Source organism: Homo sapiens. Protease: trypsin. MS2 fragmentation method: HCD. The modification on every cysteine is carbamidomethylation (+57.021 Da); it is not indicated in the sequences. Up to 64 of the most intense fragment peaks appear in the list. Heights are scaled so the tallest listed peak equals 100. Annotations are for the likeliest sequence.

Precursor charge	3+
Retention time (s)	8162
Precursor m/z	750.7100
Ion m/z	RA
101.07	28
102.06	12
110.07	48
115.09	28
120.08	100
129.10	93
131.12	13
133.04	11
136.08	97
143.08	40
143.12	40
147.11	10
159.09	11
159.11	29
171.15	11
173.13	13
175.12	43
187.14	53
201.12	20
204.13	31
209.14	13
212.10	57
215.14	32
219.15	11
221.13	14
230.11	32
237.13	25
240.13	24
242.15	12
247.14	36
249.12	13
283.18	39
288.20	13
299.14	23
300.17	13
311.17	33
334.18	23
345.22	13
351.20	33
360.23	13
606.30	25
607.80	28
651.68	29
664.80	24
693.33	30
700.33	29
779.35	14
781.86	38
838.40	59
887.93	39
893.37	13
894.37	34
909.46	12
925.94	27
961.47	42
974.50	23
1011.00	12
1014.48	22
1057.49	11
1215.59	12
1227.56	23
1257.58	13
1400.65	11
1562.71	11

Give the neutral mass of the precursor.
2249.108 Da, where the mass equals 3 times (m/z − 1.00728).

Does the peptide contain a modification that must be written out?
Nope.

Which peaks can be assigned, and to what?
147.11 y1+ +K | 204.13 y2+ +G | 909.46 y8+ | 1227.56 y11+ +SCA | 664.80 y12++ +T | 700.33 y13++ +A | 1562.71 y14+ +Y | 781.86 y14++ | 838.40 y15++ +L | 887.93 y16++ +V | 961.47 y17++ +F | 1011.00 y18++ +V | 143.08 b2+ +AA | 230.11 b3+ +S | 129.10 y1-H2O+ | 212.10 b3-H2O+ | 311.17 b4-H2O+ | 115.09 a2+ | 219.15 internal-VF-CO | 247.14 internal-VF | 334.18 internal-SVF | 360.23 internal-FVL | 120.08 imm. F | 133.04 imm. C(cam) | 136.08 imm. Y

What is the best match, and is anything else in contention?
#1 AASVFVLYATSCANNFAMKGK (99%)

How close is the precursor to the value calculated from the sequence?
Computed m/z 750.7064, giving +4.8 ppm error.

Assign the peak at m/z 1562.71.
The peak at m/z 1562.71 comes from y14+, that is, the last 14 residues (YATSCANNFAMKGK), charge 1+.

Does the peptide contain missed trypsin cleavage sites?
missed=1; after K19.